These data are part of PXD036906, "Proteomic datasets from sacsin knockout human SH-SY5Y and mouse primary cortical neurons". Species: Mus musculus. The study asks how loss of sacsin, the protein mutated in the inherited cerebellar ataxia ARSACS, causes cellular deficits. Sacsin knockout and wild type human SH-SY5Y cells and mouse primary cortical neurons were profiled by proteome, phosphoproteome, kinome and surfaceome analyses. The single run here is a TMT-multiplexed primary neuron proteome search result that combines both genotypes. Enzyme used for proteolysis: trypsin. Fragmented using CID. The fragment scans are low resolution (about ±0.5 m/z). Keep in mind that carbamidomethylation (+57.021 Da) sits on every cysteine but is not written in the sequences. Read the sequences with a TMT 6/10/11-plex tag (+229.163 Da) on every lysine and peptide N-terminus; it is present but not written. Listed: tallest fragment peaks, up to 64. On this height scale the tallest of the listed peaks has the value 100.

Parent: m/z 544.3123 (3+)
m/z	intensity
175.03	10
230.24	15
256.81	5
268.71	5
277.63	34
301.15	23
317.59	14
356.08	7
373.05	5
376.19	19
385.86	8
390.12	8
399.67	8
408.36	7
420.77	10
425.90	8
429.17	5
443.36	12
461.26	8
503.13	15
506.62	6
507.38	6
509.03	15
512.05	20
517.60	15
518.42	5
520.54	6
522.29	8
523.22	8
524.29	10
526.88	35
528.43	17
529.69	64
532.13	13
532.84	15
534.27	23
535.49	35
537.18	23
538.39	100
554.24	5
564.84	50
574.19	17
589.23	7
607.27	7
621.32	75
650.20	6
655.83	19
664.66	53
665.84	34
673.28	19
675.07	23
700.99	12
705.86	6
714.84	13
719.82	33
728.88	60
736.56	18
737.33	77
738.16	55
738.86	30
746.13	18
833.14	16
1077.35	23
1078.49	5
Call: APRPFSATALSQR
Confidence in the match: 99%
Could also be: none close
PTMs: only the fixed ones | Formula: C69[13C]4H120N21[15N]O20 | Precursor error: -0.2 ppm | Explained intensity: 52% | Bond coverage: 10 of 12 | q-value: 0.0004 | Source protein: Receptor-type tyrosine-protein phosphatase N2 (Ptprn2, P80560) | Residues: 268-280 | Species: Mus musculus
Ion assignments: 538.39 prec-H2O 3+ | 621.32 b10 2+ | 529.69 b8 2+ | 728.88 b12 2+ | 664.66 b11 2+ | 564.84 b9 2+ | 277.63 b3 2+ | 719.82 b12-H2O 2+ | 537.18 b3-NH3 | 675.07 y6 | 1077.35 y10 | 301.15 b1 | 655.83 b11-H2O 2+ | 746.13 y7 | 574.19 y5 | 833.14 y8 | 503.13 y4 | 443.36 b6 2+ | 175.03 y1 | 399.67 b5 2+ | 390.12 y3 | 554.24 b3 | 373.05 y3-NH3 | 1078.49 y10 M+1